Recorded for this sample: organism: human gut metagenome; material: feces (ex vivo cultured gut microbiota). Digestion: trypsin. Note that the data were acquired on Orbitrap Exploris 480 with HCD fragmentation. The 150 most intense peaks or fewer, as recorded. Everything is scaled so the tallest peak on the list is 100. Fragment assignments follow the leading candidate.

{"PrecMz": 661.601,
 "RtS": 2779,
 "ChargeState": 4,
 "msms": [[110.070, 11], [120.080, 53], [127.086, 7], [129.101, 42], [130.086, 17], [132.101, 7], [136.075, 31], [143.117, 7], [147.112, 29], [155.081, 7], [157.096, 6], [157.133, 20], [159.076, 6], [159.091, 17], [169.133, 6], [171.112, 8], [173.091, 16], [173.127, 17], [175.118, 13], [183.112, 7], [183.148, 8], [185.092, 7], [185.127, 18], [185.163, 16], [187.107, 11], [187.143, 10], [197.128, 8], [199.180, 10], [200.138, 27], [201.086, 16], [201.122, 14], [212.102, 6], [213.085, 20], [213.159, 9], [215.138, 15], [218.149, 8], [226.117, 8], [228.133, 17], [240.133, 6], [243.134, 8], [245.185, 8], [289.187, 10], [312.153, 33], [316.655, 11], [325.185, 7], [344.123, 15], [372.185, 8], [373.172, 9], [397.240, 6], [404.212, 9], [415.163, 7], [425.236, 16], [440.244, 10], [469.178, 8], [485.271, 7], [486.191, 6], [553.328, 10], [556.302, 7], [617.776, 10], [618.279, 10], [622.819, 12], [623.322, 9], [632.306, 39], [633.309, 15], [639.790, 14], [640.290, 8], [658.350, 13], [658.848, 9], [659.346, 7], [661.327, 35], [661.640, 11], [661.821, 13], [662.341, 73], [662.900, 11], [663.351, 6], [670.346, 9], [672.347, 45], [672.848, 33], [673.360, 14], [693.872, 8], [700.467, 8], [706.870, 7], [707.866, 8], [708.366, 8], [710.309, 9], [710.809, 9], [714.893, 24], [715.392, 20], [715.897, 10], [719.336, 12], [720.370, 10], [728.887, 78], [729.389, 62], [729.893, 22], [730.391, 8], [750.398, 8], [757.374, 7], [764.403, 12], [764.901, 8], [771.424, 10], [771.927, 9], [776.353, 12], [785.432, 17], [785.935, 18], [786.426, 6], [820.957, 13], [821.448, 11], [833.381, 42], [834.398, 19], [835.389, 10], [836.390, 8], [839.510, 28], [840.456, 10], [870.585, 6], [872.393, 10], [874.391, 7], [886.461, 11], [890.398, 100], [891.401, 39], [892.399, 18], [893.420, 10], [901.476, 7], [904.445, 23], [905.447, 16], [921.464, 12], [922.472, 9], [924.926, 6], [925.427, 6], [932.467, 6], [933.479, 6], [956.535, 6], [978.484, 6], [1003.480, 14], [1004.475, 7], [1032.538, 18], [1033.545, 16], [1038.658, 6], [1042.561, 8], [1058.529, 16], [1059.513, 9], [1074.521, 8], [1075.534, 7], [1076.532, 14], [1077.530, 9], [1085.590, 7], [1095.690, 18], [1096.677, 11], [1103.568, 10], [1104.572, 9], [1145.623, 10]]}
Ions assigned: 147.11 [y1 +K], 218.15 [y2 +A], 289.19 [y3 +A], 404.21 [y4 +D], 632.31 [y6 +PM], 316.66 [y6^2+], 719.34 [y7 +S], 776.35 [y8 +G], 833.38 [y9 +G], 890.40 [y10 +G], 1003.48 [y11 +L], 1074.52 [y12 +A], 720.37 [y22^3+], 372.19 [b4], 485.27 [b5 +L], 243.13 [b5^2+], 556.30 [b6 +A], 670.35 [b7 +N], 757.37 [b8 +S], 904.45 [b9 +F], 1032.54 [b10 +K], 622.82 [b12^2+ +PD], 672.35 [b13^2+ +V], 728.89 [b14^2+ +I], 785.43 [b15^2+ +I], 820.96 [b16^2+ +A], 129.10 [y1-18], 130.09 [y1-17], 200.14 [y2-18], 201.12 [y2-17], 872.39 [y10-18], 240.13 [b3-17], 120.08 [b3-18^2+], 143.12 [LG-28 internal], 157.10 [SP-28 internal], 157.13 [LA-28 internal], 171.11 [LG internal], 185.09 [SP internal], 185.13 [LA internal], 185.16 [VI-28 internal], 213.09 [PD internal], 213.16 [VI internal], 228.13 [LGG internal], 312.15 [PDV internal], 344.12 [PMD internal], 415.16 [PMDA internal], 425.24 [PDVI internal], 440.24 [KPDV internal], 623.32 [b12^2+ isotope], 633.31 [y6 isotope], 672.85 [b13^2+ isotope], 729.39 [b14^2+ isotope], 729.89 [b14^2+ 2nd isotope], 730.39 [b14^2+ 3rd isotope], 785.94 [b15^2+ isotope], 891.40 [y10 isotope], 892.40 [y10 2nd isotope], 905.45 [b9 isotope], 1004.48 [y11 isotope], 1033.55 [b10 isotope]
Assignment: KGADLANSFKPDVIIALGGGSPMDAAK (confident, 99%)
Mods: none; Monoisotopic mass: 2642.3738 Da; Intensity explained: 54%; Bonds covered: 21 of 26; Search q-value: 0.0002; Order not shown by the fragments: K1-D4, P11-D12, P22-M23